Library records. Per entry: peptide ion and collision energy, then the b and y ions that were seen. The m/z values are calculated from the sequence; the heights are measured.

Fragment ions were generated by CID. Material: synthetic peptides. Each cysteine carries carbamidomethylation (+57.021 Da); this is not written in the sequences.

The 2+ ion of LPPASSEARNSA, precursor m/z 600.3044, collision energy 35
[211.144, 14] b2
[308.197, 1] b3
[379.234, 5] b4
[447.231, 4] y4
[466.266, 3] b5
[495.236, 39] y10^2+
[512.265, 5] b10^2+
[518.268, 7] y5
[543.762, 100] y11^2+
[553.298, 2] b6
[555.781, 12] b11^2+
[647.311, 7] y6
[682.341, 5] b7
[734.343, 6] y7
[753.378, 3] b8
[821.375, 10] y8
[892.412, 5] y9
[909.479, 1] b9
[989.465, 76] y10

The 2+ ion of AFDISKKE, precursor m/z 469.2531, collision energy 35
[148.060, 9] y1
[219.113, 27] b2
[276.155, 13] y2
[302.687, 3] y5^2+
[334.140, 59] b3
[360.200, 46] y6^2+
[395.727, 3] b7^2+
[404.250, 30] y3
[433.735, 39] y7^2+
[491.282, 49] y4
[534.256, 6] b5
[604.366, 37] y5
[662.351, 3] b6
[719.393, 100] y6
[790.446, 19] b7

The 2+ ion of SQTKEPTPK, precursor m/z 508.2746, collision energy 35
[216.098, 45] b2
[244.166, 60] y2
[317.146, 20] b3
[400.729, 20] y7^2+
[435.222, 5] b8^2+
[442.266, 85] y4
[445.241, 15] b4
[464.759, 15] y8^2+
[571.309, 30] y5
[574.283, 95] b5
[699.404, 35] y6
[772.384, 50] b7
[800.451, 100] y7

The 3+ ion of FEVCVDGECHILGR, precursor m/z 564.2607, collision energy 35
[277.118, 19] b2
[345.224, 1] y3
[376.187, 4] b3
[378.203, 2] y6^2+
[458.309, 1] y4
[471.235, 8] y8^2+
[528.748, 8] y9^2+
[536.217, 4] b4
[578.282, 13] y10^2+
[595.367, 2] y5
[635.286, 2] b5
[658.298, 41] y11^2+
[707.832, 100] y12^2+
[750.313, 2] b6
[772.353, 7] y13^2+
[941.462, 2] y8